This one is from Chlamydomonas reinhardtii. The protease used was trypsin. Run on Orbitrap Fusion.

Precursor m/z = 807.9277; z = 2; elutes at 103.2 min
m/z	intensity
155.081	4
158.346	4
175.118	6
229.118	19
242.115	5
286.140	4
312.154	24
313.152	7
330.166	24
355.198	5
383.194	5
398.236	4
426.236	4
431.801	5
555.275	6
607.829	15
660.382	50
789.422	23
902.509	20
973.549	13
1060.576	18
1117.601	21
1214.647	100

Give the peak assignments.
175.118 = y_1 +R, 660.382 = y_5, 789.422 = y_6 +E, 902.509 = y_7 +L, 973.549 = y_8 +A, 1060.576 = y_9 +S, 1117.601 = y_10 +G, 1214.647 = y_11 +P, 607.829 = y_11++, 229.118 = b_2 +ID, 330.166 = b_3 +T, 555.275 = b_6 +APG, 312.154 = b_3-H2O, 383.194 = b_4-H2O, 155.081 = internal PG, 242.115 = internal PGS, 313.152 = internal APGS, 426.236 = internal PGSAL

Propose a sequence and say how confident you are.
{"IDTAPGSALEPQLFR": "secure"}

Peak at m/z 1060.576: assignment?
Peak m/z 1060.576 -> y_9: the last 9 residues (SALEPQLFR), charge 1+.

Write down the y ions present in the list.
y1, y5, y6, y7, y8, y9, y10 and y11.